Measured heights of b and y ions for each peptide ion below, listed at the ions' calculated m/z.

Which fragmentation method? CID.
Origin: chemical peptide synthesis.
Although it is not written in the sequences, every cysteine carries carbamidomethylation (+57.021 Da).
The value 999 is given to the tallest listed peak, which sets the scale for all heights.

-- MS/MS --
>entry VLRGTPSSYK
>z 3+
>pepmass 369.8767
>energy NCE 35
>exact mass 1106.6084
mz;height;Ion
147.113;10;y1
185.134;70;b3²⁺
213.160;40;b2
242.624;20;y4²⁺
264.169;250;b5²⁺
291.150;999;y5²⁺
310.176;20;y2
312.695;130;b6²⁺
341.674;20;y6²⁺
356.211;100;b7²⁺
397.208;130;y3
426.282;20;b4
448.235;160;y8²⁺
481.259;30;b9²⁺
484.240;200;y4
504.777;370;y9²⁺
527.330;519;b5
581.293;380;y5

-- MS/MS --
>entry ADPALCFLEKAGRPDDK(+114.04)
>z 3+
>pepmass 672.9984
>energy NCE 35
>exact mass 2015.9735
mz;height;Ion
261.156;83;y1
376.183;83;y2
468.245;83;b5
500.762;83;y8²⁺
573.287;333;b10²⁺
588.262;167;y4
608.805;167;b11²⁺
621.826;83;y10²⁺
628.276;167;b6
637.316;83;b12²⁺
715.366;250;b13²⁺
763.893;167;b14²⁺
775.344;250;b7
801.385;83;y6
821.406;167;b15²⁺
831.917;250;y13²⁺
867.436;250;y14²⁺
878.920;333;b16²⁺
915.962;999;y15²⁺

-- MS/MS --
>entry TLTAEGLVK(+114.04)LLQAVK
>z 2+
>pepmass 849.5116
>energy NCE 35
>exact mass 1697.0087
mz;height;Ion
246.181;40;y2
316.187;30;b3
317.218;240;y3
387.224;30;b4
445.277;490;y4
457.295;20;y7²⁺
506.829;20;y8²⁺
514.293;30;b9²⁺
516.266;80;b5
558.361;360;y5
563.371;20;y9²⁺
570.835;90;b10²⁺
573.288;60;b6
591.882;40;y10²⁺
627.377;50;b11²⁺
656.403;90;y11²⁺
671.445;629;y6
686.372;190;b7
691.406;30;b12²⁺
691.922;130;y12²⁺
726.925;220;b13²⁺
742.446;759;y13²⁺
776.459;100;b14²⁺
785.440;400;b8
798.988;160;y14²⁺
913.583;999;y7
1012.651;799;y8
1027.578;230;b9
1125.735;180;y9
1140.662;190;b10
1182.757;779;y10
1253.746;490;b11
1311.799;320;y11
1381.805;220;b12
1382.837;230;y12
1452.842;90;b13
1483.884;70;y13
1551.911;270;b14

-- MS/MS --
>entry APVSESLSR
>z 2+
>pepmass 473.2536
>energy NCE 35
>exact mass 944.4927
mz;height;Ion
169.097;160;b2
175.119;20;y1
262.151;60;y2
268.166;120;b3
355.198;40;b4
375.235;50;y3
389.209;70;y7²⁺
437.735;999;y8²⁺
462.267;210;y4
484.240;30;b5
571.272;20;b6
591.310;210;y5
678.342;799;y6
684.356;20;b7
777.410;390;y7
874.463;20;y8

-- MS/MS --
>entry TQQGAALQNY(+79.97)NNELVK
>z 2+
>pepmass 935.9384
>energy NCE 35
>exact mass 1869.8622
mz;height;Ion
358.172;50;b3
359.265;90;y3
415.194;30;b4
486.231;120;b5
488.308;60;y4
537.237;30;y8²⁺
557.268;60;b6
601.266;30;y9²⁺
602.351;100;y5
657.808;90;y10²⁺
670.352;130;b7
693.327;30;y11²⁺
716.394;100;y6
728.845;60;y12²⁺
757.356;10;y13²⁺
798.410;200;b8
821.385;380;y14²⁺
912.453;350;b9
959.423;190;y7
1073.466;999;y8
1155.483;40;b10
1201.525;80;y9
1269.526;60;b11
1314.609;619;y10
1383.569;10;b12
1385.646;390;y11
1456.683;60;y12
1512.611;40;b13
1513.705;360;y13
1625.696;120;b14
1724.764;110;b15

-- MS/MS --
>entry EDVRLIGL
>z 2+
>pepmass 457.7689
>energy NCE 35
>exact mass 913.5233
mz;height;Ion
132.102;70;y1
189.123;500;y2
245.077;140;b2
302.207;80;y3
335.734;30;y6²⁺
344.145;120;b3
392.222;999;b7²⁺
393.248;160;y7²⁺
415.292;90;y4
500.246;20;b4
571.393;60;y5
613.330;30;b5
670.461;130;y6
726.414;210;b6
783.436;340;b7
785.488;10;y7

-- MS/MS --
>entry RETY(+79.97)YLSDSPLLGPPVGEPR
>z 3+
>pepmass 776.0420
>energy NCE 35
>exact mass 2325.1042
mz;height;Ion
272.172;90;y2
327.682;20;y6²⁺
376.208;180;y7²⁺
387.199;10;b3
404.719;30;y8²⁺
453.691;20;b6²⁺
458.236;70;y4
461.261;30;y9²⁺
517.803;10;y10²⁺
554.721;20;b8²⁺
557.304;10;y5
566.330;120;y11²⁺
598.237;70;b9²⁺
609.846;70;y12²⁺
630.228;30;b4
646.763;60;b10²⁺
654.357;60;y6
667.359;20;y13²⁺
703.305;430;b11²⁺
710.875;30;y14²⁺
751.410;999;y7
759.847;709;b12²⁺
767.417;90;y15²⁺
788.358;250;b13²⁺
793.292;30;b5
808.431;999;y8
836.885;30;b14²⁺
885.411;10;b15²⁺
906.376;90;b6
921.515;100;y9
934.945;140;b16²⁺
963.456;50;b17²⁺
970.464;20;y17²⁺
993.408;20;b7
1027.977;460;b18²⁺
1034.599;10;y10
1076.504;20;b19²⁺
1108.435;50;b8
1131.652;30;y11
1195.467;100;b9
1405.604;50;b11
1518.688;20;b12
1575.709;90;b13

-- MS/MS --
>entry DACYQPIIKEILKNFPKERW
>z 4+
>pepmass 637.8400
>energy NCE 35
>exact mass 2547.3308
mz;height;Ion
347.102;50;b3
529.972;30;y12³⁺
552.801;10;y8²⁺
567.666;20;y13³⁺
609.343;70;y9²⁺
609.795;50;b10²⁺
611.990;10;b15³⁺
666.337;10;b11²⁺
715.389;20;y5
730.406;20;y11²⁺
735.277;899;b6
788.096;999;y18³⁺
794.454;30;y12²⁺
850.996;40;y13²⁺
956.064;130;y15²⁺

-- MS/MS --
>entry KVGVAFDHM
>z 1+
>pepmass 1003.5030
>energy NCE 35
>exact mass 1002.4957
mz;height;Ion
287.117;20;y2
384.261;20;b4
402.144;30;y3
455.298;30;b5
549.213;80;y4
602.366;160;b6
620.250;190;y5
717.393;999;b7
719.318;60;y6
776.340;440;y7
854.452;669;b8
875.408;280;y8

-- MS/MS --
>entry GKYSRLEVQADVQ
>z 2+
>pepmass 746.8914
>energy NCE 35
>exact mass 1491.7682
mz;height;Ion
246.145;60;y2
361.172;20;y3
432.209;50;y4
467.261;10;b8²⁺
531.291;40;b9²⁺
560.267;100;y5
566.809;70;b10²⁺
572.801;10;y10²⁺
592.320;40;b5
624.323;769;b11²⁺
654.333;20;y11²⁺
659.336;190;y6
673.857;999;b12²⁺
705.404;60;b6
718.381;60;y12²⁺
834.447;190;b7
933.515;310;b8
1057.564;10;y9
1061.574;200;b9
1132.611;120;b10
1144.596;20;y10
1247.638;210;b11
1307.659;30;y11
1346.706;130;b12